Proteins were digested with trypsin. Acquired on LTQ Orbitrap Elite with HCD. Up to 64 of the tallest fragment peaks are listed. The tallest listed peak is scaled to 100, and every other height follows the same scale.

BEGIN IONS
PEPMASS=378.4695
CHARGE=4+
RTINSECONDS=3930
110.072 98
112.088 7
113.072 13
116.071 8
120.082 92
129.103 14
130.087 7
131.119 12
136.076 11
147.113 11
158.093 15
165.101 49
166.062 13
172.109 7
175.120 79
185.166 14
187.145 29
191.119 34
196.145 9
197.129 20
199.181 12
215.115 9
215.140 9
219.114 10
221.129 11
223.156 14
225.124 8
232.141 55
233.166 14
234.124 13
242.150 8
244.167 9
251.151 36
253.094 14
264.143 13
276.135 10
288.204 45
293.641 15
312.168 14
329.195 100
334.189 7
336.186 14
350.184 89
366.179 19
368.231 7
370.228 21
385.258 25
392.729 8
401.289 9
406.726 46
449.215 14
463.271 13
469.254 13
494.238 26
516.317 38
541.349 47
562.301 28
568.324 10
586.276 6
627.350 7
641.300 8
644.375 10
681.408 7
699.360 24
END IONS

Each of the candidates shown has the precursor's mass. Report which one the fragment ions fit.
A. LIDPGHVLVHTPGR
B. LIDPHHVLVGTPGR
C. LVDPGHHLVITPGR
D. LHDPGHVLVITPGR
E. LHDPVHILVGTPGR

Candidate E.

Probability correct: 99%
Fragment ions: 175.120 is y_1 +R | 232.141 is y_2 +G | 329.195 is y_3 +P | 165.101 is y_3²⁺ | 251.151 is b_2 +LH | 366.179 is b_3 +D | 562.301 is b_5 +PV | 699.360 is b_6 +H | 350.184 is b_6²⁺ | 406.726 is b_7²⁺ +I | 463.271 is b_8²⁺ +L | 158.093 is y_1-NH3 | 215.115 is y_2-NH3 | 312.168 is y_3-NH3 | 469.254 is y_5-H2O | 568.324 is y_6-H2O | 681.408 is y_7-H2O | 223.156 is a_2 | 197.129 is PV internal | 253.094 is HD internal | 334.189 is PVH internal | 449.215 is HDPV internal | 110.072 is H immonium | 112.088 is R-NH3 immonium